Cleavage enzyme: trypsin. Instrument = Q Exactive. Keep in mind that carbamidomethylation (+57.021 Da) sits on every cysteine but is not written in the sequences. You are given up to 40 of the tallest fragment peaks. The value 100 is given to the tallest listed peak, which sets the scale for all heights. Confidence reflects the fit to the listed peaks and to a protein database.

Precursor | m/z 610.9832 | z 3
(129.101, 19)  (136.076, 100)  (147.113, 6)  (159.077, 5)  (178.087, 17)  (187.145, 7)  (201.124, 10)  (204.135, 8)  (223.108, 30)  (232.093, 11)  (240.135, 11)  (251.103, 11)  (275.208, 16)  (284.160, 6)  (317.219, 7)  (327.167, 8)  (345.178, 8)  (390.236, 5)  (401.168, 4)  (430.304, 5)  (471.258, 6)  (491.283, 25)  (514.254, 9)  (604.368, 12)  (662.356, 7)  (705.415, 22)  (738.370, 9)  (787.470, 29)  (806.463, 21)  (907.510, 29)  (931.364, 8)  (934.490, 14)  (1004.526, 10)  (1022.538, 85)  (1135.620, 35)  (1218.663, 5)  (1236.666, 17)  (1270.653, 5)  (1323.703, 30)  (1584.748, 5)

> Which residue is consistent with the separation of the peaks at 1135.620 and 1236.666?
The residue matching the gap of 101.046 is threonine (T), residue mass 101.048.

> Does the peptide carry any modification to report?
No.

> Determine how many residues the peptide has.
17 residues long.

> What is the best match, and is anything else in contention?
YSGSLSTIDTTTITDKK
Probability: 99%

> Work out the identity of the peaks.
129.101 -> y1-H2O, 136.076 -> immonium Y, 147.113 -> y1, 201.124 -> SL internal, 223.108 -> a2, 232.093 -> SGS internal, 251.103 -> b2, 275.208 -> y2, 327.167 -> TDK-H2O internal, 345.178 -> TDK internal, 390.236 -> y3, 491.283 -> y4, 604.368 -> y5, 662.356 -> y12++, 705.415 -> y6, 806.463 -> y7, 907.510 -> y8, 1004.526 -> y9-H2O, 1022.538 -> y9, 1135.620 -> y10, 1218.663 -> y11-H2O, 1236.666 -> y11, 1323.703 -> y12

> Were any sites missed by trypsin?
The enzyme failed to cut after K16, giving a count of 1.

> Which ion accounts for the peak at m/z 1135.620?
The annotation at m/z 1135.620 is y10, which stands for the last 10 residues (IDTTTITDKK), charge 1+.

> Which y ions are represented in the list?
y1, y2, y3, y4, y5, y6, y7, y8, y9, y10, y11 and y12.